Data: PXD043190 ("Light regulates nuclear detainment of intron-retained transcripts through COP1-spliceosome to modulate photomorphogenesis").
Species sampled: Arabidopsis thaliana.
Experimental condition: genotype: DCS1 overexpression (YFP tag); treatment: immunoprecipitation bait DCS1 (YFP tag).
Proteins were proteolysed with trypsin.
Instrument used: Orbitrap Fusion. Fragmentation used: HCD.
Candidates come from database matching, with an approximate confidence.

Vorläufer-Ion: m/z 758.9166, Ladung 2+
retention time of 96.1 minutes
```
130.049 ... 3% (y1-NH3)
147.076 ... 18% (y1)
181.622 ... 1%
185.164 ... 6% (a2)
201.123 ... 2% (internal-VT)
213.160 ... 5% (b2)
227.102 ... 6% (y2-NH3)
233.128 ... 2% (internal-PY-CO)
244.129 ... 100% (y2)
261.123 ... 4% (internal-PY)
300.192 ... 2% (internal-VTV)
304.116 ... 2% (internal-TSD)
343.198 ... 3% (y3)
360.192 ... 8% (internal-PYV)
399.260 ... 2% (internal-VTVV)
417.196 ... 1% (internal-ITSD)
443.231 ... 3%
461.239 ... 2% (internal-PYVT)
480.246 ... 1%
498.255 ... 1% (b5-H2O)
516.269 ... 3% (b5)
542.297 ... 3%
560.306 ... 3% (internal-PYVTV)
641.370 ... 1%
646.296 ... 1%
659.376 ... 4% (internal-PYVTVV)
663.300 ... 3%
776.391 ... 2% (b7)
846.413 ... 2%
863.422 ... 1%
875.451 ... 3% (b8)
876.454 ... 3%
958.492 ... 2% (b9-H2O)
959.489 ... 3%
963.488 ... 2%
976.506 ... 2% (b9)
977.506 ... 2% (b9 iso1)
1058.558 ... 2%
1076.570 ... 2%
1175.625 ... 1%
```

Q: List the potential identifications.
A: VITSDPYVTVVVPQ
Confidence in the match: 0.99